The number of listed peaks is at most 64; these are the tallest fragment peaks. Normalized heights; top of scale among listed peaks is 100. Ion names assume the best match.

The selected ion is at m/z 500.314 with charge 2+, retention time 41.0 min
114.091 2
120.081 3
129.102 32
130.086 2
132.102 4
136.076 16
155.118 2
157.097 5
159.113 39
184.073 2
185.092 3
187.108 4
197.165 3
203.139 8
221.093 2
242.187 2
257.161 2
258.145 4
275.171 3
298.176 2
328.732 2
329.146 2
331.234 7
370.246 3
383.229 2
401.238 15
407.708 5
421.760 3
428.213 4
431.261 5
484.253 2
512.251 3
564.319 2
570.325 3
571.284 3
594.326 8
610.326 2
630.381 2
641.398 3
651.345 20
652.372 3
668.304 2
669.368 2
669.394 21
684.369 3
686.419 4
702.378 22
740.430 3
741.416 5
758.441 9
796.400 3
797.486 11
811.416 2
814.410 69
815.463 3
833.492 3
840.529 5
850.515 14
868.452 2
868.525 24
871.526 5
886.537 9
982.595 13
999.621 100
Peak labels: 132.102: y1, 203.139: y2, 331.234: y3, 630.381: y6, 758.441: y7, 871.526: y8, 242.187: b2, 370.246: b3, 570.325: b5, 669.394: b6, 797.486: b7, 868.525: b8, 114.091: y1-H2O, 740.430: y7-H2O, 741.416: y7-NH3, 652.372: b6-NH3, 850.515: b8-H2O, 641.398: a6, 840.529: a8, 999.621: precursor, 329.146: internal QEA, 428.213: internal QEAV
Sequence: KIQEAVKAL - 0.99
Modifications: none | Theoretical neutral mass: 998.6124 Da | Explained intensity: 42% | Backbone bonds with an ion: 7 of 8 | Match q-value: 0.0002 | From protein: DNA-directed RNA polymerase I subunit RPA1 (POLR1A, O95602) | Position in protein: 1095-1103 | Taxon: Homo sapiens | Neutral mass: 998.613 Da | Order not shown by the fragments: E4-A5
Looks chimeric with: SVYGYGVQK [z=2] - 187.108: b2, 275.171: y2, 431.261: y4, 594.326: y5, 651.345: y6, 814.410: y7

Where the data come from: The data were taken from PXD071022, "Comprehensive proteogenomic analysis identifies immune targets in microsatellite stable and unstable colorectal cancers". The sample analysed here came from Homo sapiens. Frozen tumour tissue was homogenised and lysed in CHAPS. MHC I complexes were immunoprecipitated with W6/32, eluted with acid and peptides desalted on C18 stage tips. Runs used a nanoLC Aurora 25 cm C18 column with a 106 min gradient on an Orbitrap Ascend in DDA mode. Sample conditions: material: primary tumor tissue (colon); clinical group: colorectal adenocarcinoma; extract: HLA class I peptides (W6/32 immunoprecipitation). The peptides went into the measurement without being digested by a protease. Acquisition instrument: Orbitrap Ascend.